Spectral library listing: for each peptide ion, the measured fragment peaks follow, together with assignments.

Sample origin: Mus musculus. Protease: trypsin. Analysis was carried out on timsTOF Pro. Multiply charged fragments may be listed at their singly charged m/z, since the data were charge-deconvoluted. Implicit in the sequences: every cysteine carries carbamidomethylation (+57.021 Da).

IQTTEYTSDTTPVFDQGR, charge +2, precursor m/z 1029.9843
343.19;24 b3,
360.20;25 y3,
398.23;29,
437.22;26,
448.23;31,
460.20;22 int(QTTE),
475.22;100 y4,
495.25;23,
556.28;41,
559.25;19 y10-H2O^2,
573.28;20 b5,
618.34;7,
622.30;35 y5,
630.24;13,
676.27;14,
690.34;18,
725.34;25,
736.34;35 b6,
737.35;78,
749.30;5,
750.28;19,
769.28;21,
790.36;25,
802.38;17,
804.30;7,
806.86;21,
808.86;34,
818.41;71 y7,
844.35;21,
882.86;17,
891.29;23,
898.40;12,
900.35;12,
900.90;24 y16-NH3^2,
915.92;19,
917.89;21,
919.42;25,
919.46;12 y8,
934.88;47,
978.46;36,
999.46;29,
1009.90;20,
1013.46;26,
1020.50;27 y9,
1020.98;23 p-H2O^2,
1021.49;44,
1022.93;18,
1023.77;24,
1033.16;34,
1118.54;13,
1125.51;15,
1140.51;20 b10,
1147.52;8,
1166.62;9,
1222.55;11 y11,
1223.58;33,
1224.56;19,
1225.58;21,
1241.53;16 b11,
1306.59;17 y12-NH3,
1323.62;15 y12,
1487.70;7,
2015.79;76
Conf.: confident

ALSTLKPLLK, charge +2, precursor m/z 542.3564
211.14;7 int(PL),
254.14;5 b3-H2O,
260.19;7 y2,
284.15;8,
337.18;13,
337.21;3,
373.28;14 y3,
440.28;6,
452.32;16 y4-H2O,
457.32;17,
470.33;100 y4,
480.31;8,
488.83;8,
502.35;7,
509.30;8,
554.36;4,
579.37;4,
580.41;5,
581.35;7,
584.41;4,
598.43;27 y5,
676.40;5,
679.47;2,
711.44;4 b7,
711.50;6 y6,
713.45;4,
718.46;5,
725.48;5,
726.50;5,
753.47;5,
753.49;5,
754.46;11,
769.47;3,
796.52;4,
812.48;5,
812.55;4 y7,
813.57;10,
846.47;3,
886.81;4,
900.58;14
Conf.: confident